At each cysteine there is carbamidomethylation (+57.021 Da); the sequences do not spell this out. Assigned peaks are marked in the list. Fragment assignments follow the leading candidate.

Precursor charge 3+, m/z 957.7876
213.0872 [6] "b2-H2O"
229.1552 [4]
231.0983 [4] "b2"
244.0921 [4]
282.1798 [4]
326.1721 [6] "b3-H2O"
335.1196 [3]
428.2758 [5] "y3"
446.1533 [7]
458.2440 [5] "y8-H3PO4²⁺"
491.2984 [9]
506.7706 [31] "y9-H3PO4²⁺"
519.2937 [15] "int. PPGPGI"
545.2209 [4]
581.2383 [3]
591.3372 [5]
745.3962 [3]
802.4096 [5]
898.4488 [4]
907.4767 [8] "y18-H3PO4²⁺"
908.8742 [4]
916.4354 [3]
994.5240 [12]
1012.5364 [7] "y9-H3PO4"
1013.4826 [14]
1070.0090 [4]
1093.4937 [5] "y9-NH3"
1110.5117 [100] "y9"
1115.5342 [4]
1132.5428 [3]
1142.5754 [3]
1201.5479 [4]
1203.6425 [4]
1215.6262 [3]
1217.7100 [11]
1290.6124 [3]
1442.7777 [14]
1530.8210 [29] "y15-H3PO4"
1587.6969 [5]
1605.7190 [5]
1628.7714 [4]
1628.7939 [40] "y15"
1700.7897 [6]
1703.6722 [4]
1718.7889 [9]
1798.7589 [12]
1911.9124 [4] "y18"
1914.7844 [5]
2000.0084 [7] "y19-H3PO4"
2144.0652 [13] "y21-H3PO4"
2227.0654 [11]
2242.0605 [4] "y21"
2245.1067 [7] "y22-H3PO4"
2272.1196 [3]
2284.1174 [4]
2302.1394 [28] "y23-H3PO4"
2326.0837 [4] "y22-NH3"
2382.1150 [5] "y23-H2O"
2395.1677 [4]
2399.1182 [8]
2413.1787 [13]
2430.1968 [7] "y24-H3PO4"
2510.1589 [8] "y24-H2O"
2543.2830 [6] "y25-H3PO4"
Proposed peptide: ETIQGTGSWGPEPPGPGIPPAYSS[+79.9663]PRR
Conf.: 0.75
Alternatives: ETIQGTGSWGPEPPGPGIPPAYS[+79.9663]SPRR 0.15
These differ only in where the modification sits.
Protein's organism: Homo sapiens | Observed mass: 2870.341 Da

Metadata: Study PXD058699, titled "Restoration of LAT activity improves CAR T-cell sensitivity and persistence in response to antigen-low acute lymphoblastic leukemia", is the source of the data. Origin (species): Homo sapiens. Digestion was done with trypsin. Tandem mass spectra were obtained on Q Exactive HF-X. These are deconvoluted peaks, so an ion of higher charge, the precursor included, can appear at its 1+ m/z.